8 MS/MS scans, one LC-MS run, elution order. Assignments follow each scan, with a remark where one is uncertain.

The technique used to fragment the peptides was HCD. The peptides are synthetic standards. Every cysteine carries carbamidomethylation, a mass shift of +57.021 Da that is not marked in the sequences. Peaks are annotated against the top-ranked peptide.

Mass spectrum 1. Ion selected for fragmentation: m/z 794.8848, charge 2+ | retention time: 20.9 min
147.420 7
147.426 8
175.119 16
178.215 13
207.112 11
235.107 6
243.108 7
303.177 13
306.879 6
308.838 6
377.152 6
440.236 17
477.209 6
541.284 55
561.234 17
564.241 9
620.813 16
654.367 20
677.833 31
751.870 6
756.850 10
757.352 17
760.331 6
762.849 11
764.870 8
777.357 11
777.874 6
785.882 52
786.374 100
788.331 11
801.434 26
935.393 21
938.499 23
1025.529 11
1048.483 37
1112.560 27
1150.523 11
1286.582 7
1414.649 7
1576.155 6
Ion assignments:
ion	m/z
y(1)	175.12
y(2)	303.18
y(3)	440.24
y(4)	541.28
y(5)	654.37
y(6)	801.43
y(7)	938.50
y(8)	1025.53
y(9)	1112.56
y(10)(2+)	620.81
y(11)(2+)	677.83
b(2)	235.11
b(4)	477.21
b(5)	564.24
b(7)	788.33
b(8)	935.39
b(9)	1048.48
b(11)	1286.58
b(12)	1414.65
a(2)	207.11
precursor-H2O(2+)	785.88
precursor-NH3(2+)	786.37
internal NQ	243.11
Ranking: {"SFNQSSHFITHQR": "99%"}
Molecular formula: C69H101N23O21; Precursor error: +0.5 ppm; Matched intensity: 77%; Backbone bonds with an ion: 11 of 12

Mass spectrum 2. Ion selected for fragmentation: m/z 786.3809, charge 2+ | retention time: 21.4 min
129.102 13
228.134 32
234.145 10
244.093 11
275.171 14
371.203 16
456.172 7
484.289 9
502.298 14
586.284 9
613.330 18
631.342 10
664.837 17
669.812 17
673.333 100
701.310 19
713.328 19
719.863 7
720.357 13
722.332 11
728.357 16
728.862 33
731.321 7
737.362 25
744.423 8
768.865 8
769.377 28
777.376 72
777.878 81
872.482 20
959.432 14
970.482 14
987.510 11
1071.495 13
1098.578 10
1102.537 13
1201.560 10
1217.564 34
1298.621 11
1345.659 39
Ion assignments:
ion	m/z
y(2)	234.15
y(3)	371.20
y(4)	484.29
y(5)	613.33
y(6)	728.36
y(8)	970.48
y(9)	1098.58
y(11)(2+)	664.84
y(12)(2+)	728.86
b(2)	244.09
b(6)	731.32
b(8)	959.43
b(10)	1201.56
b(11)(2+)	669.81
b(12)(2+)	713.33
y(1)-H2O	129.10
y(12)-H2O(2+)	719.86
y(12)-NH3(2+)	720.36
b(4)-H2O	456.17
precursor-H2O(2+)	777.38
precursor-H2O(2+) isotope	777.88
Ranking: {"DQTEKEIDEIHSK": "99%"}
Molecular formula: C65H106N18O27; Precursor error: -0.1 ppm; Matched intensity: 50%; Backbone bonds with an ion: 11 of 12
Likely co-fragmented peptide: VQKDDDQLENIQK (2+, m/z 786.90): b(2) 228.13, y(2) 275.17, y(4) 502.30, b(5) 586.28, y(5) 631.34, b(6) 701.31, y(6) 744.42, y(7) 872.48, y(8) 987.51, b(9) 1071.50, y(9) 1102.54, y(10) 1217.56, b(11) 1298.62, y(11) 1345.66

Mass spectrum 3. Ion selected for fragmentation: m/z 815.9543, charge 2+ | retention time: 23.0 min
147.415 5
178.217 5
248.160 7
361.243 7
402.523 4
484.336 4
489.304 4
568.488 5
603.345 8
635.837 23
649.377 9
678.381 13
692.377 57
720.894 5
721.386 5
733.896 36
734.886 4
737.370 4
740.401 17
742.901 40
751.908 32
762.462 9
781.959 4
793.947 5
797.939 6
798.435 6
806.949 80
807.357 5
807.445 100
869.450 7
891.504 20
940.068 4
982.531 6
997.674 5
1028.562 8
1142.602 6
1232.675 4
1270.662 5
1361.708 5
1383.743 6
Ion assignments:
ion	m/z
y(2)	248.16
y(3)	361.24
y(4)	489.30
y(5)	603.35
y(6)	740.40
y(7)	869.45
y(8)	982.53
y(10)	1232.68
y(11)	1361.71
b(5)	649.38
b(6)	762.46
b(7)	891.50
b(8)	1028.56
b(9)	1142.60
b(10)	1270.66
b(10)(2+)	635.84
b(11)	1383.74
b(11)(2+)	692.38
b(12)(2+)	742.90
b(12)-H2O(2+)	733.90
precursor-H2O(2+)	806.95
precursor-NH3(2+)	807.45
Ranking: {"LRELHLEHNQLTK": "99%"}
Molecular formula: C71H119N23O21; Precursor error: -0.6 ppm; Matched intensity: 79%; Backbone bonds with an ion: 10 of 12

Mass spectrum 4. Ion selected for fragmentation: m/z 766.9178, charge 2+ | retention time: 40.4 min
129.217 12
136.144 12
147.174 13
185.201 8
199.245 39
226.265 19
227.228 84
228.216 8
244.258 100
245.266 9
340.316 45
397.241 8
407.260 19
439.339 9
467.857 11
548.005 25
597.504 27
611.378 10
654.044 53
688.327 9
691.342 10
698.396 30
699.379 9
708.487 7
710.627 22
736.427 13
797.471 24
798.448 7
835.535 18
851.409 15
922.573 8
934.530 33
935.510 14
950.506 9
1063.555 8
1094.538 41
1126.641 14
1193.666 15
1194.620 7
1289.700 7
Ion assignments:
ion	m/z
b(6)	736.43
Ranking: {"LLLVCHVSGFYPK": "60%"}

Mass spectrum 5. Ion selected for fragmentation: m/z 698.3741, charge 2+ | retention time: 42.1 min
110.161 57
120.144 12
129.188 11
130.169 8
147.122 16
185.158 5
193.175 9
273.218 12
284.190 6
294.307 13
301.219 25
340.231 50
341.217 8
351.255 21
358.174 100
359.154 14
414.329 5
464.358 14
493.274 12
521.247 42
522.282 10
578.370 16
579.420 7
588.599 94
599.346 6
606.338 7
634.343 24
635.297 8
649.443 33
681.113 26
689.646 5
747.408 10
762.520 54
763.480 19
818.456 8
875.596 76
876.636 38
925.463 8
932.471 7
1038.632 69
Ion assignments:
ion	m/z
b(8)	932.47
Ranking: {"GYHYIIANLGFK": "60%"}

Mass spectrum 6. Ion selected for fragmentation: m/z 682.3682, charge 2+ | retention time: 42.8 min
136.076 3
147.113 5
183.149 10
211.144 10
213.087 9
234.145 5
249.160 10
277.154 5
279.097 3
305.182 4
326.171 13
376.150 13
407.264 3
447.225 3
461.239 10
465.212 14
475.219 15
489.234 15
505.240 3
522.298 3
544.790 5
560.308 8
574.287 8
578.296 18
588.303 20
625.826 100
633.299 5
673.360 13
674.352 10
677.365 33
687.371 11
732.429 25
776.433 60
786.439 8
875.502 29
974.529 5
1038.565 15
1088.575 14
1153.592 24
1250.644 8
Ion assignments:
ion	m/z
y(1)	147.11
y(2)	234.15
y(3)	305.18
y(4)	465.21
y(5)	578.30
y(6)	677.37
y(7)	776.43
y(8)	875.50
y(9)	1038.57
y(10)	1153.59
y(11)	1250.64
y(11)(2+)	625.83
b(2)	211.14
b(3)	326.17
b(4)	489.23
b(5)	588.30
b(6)	687.37
b(7)	786.44
a(2)	183.15
a(4)	461.24
a(5)	560.31
precursor-H2O(2+)	673.36
internal PD	213.09
internal DY	279.10
internal PDY	376.15
internal PDYV	475.22
internal PDYVV	574.29
Imm-Y	136.08
Ranking: {"LPDYVVVICASK": "99%"}
Molecular formula: C62H102N14O18S; Precursor error: +0.1 ppm; Matched intensity: 84%; Backbone bonds with an ion: 11 of 11

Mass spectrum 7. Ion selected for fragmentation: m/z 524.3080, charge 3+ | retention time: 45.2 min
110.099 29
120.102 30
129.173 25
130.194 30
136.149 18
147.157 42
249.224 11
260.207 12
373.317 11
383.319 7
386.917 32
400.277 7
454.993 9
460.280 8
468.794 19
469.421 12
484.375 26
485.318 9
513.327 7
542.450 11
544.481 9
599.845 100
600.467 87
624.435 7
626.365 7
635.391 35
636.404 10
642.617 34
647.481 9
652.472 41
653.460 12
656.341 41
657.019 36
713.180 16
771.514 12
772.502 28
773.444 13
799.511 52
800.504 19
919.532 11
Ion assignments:
ion	m/z
b(6)-NH3	635.39
b(8)-NH3	919.53
Ranking: {"RLLTPAFHFDILK": "60%"}

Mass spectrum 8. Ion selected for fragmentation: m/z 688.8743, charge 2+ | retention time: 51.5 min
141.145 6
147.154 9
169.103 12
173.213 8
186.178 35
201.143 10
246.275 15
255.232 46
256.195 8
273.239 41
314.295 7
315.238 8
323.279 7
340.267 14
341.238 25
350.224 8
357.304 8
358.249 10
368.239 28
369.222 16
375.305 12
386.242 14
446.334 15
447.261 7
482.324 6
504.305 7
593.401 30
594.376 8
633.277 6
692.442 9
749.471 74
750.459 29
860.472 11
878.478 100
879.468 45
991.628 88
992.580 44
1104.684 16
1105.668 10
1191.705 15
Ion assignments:
ion	m/z
y(8)	878.48
Ranking: {"ANSLLEGVFAEVK": "60%"}